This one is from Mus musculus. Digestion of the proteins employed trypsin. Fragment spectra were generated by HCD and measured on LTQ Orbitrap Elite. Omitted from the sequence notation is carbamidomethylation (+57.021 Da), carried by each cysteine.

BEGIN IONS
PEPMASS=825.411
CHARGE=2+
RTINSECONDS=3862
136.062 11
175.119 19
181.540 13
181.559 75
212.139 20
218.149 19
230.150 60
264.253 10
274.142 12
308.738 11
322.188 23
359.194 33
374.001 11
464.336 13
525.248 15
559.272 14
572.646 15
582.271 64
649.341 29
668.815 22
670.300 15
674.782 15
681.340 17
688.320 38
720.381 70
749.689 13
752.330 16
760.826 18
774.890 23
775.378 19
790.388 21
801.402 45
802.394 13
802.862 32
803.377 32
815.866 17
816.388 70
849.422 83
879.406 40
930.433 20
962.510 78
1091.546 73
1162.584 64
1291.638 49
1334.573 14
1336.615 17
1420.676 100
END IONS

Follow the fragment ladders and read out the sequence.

Converting the precursor at m/z 825.411 (2+) to neutral mass gives 1648.807 Da.

From a start of water plus a proton (19.018), the y ions read from the C-terminal end:
y1 175.119: +156.101 = R
y2 322.188: +147.069 = F
y(n) 649.341: +327.153 = an unassigned stretch
y(n) 720.381: +71.040 = A
y(n) 849.422: +129.041 = E
y(n) 962.510: +113.088 = L/I
y(n) 1091.546: +129.036 = E
y(n) 1162.584: +71.038 = A
y(n) 1291.638: +129.054 = E
y(n) 1420.676: +129.038 = E
Remainder from the last y ion to MH+: 229.14 = possibly K + T

b series, reading in from the N-terminus, initial value a proton (1.007):
b2 230.150: +229.143 = possibly K + T
b3 359.194: +129.044 = E
b5 559.272: +200.078 = possibly A + E
b6 688.320: +129.048 = E
b7 801.402: +113.082 = L/I
b8 930.433: +129.031 = E

These singly charged ions give only part of the sequence: [gap 229.143]EEAELEA[gap 327.153]FR. Each L may be isoleucine.

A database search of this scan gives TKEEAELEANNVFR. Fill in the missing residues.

229.143: TK, 229.143 by calculation
327.153: NNV, 327.154 by calculation
The peptide's calculated mass is 1648.806 Da.

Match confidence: 99%
Labelled peaks: y1 175.119; b2-H2O 212.139; b2 230.150; y2 322.188; b3 359.194; b5 559.272; y5 649.341; b6-H2O 670.300; b6 688.320; y6 720.381; y13(2+) 774.890; b7 801.402; y7 849.422; b8 930.433; y8 962.510; y9 1091.546; y10 1162.584; y11 1291.638; y12 1420.676